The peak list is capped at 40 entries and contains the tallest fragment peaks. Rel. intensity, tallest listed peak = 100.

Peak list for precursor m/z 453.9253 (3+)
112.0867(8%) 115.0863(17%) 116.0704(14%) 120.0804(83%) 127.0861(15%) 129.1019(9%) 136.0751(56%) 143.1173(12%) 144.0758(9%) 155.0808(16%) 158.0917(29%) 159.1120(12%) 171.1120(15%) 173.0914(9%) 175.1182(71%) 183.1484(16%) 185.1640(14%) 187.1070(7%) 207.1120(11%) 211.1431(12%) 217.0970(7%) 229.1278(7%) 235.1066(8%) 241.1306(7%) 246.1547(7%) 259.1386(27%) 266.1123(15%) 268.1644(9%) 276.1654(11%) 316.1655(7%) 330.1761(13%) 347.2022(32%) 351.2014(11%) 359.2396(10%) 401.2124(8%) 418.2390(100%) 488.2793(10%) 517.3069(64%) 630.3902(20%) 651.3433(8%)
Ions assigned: y(1) (175.1182) | y(2) (276.1654) | y(3) (347.2022) | y(4) (418.2390) | y(5) (517.3069) | y(6) (630.3902) | b(2) (235.1066) | y(1)-17 (158.0917) | y(2)-17 (259.1386) | y(3)-17 (330.1761) | y(4)-17 (401.2124) | b(2)-18 (217.0970) | b(3)-18 (316.1655) | a(2) (207.1120) | internal-GP-28 (127.0861) | internal-VA-28 (143.1173) | internal-GP (155.0808) | internal-SV-28 (159.1120) | internal-VA (171.1120) | internal-AT (173.0914) | internal-PL-28 (183.1484) | internal-SV (187.1070) | internal-PL (211.1431) | internal-GPL (268.1644) | imm R-17 (112.0867) | imm F (120.0804)
Rank 1: FSVEGPLLVAATR (prob. 0.99)
PTMs: none | Chemical formula: C62H102N16O18 | Calculated mass: 1358.7558 Da | Mass error: -1.3 ppm | Backbone bonds with an ion: 7 of 12 | Protein: Albumin (ALB, A0A6I9IHM8) | Residues: 591-603 | Precursor neutral mass: 1358.754 Da | Cleavage: one end was not made by the enzyme | Residues whose order the peaks leave open: F1-S2, V3-L7

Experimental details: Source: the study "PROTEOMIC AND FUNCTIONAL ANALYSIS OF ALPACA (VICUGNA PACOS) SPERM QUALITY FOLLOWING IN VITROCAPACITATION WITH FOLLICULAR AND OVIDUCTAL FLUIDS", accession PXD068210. Species sampled: Vicugna pacos. Recorded for this sample: material: follicular fluid; time: preovulatory (7-9 mm follicles). Enzyme: trypsin. Instrument: Q Exactive; fragmentation: HCD.